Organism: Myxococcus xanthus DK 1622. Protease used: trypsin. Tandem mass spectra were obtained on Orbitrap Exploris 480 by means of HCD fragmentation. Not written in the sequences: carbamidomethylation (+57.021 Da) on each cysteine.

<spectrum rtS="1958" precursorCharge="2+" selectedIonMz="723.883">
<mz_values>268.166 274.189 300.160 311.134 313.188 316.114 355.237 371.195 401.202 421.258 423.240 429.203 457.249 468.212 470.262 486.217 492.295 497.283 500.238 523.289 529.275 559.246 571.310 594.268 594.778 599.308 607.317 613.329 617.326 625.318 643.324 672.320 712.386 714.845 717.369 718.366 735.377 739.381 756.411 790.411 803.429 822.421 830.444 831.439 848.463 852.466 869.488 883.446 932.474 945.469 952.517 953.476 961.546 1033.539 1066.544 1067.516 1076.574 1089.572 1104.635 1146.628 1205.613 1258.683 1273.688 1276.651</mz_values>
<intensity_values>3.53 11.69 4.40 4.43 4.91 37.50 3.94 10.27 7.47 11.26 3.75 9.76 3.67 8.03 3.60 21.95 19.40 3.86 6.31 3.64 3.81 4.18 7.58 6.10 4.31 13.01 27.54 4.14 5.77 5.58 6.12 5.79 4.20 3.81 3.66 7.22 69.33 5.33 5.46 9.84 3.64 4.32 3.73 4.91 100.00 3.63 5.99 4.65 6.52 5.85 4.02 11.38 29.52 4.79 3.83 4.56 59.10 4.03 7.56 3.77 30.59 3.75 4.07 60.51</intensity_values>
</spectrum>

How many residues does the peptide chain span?
Residue count: 13.

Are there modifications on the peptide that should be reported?
Nope.

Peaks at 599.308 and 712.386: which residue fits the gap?
The gap amounts to 113.078; the matching residue is leucine or isoleucine (L/I) at residue mass 113.084.

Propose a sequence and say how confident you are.
AVAEDILQDAFVR - 99%

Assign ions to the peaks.
274.189 y2, 421.258 y3, 492.295 y4, 607.317 y5, 735.377 y6, 848.463 y7, 961.546 y8, 1076.574 y9, 1205.613 y10, 1276.651 y11, 371.195 b4, 486.217 b5, 599.308 b6, 712.386 b7, 717.369 y6-H2O, 830.444 y7-H2O, 831.439 y7-NH3, 468.212 b5-H2O, 822.421 b8-H2O, 571.310 a6, 316.114 int AED, 470.262 int DILQ

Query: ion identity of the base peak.
Assignment for m/z 848.463: y7, i.e. the last 7 residues (LQDAFVR), charge 1+.

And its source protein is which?
RNA polymerase sigma factor (MXAN_3426, Q1D6V0), residues 46 to 58.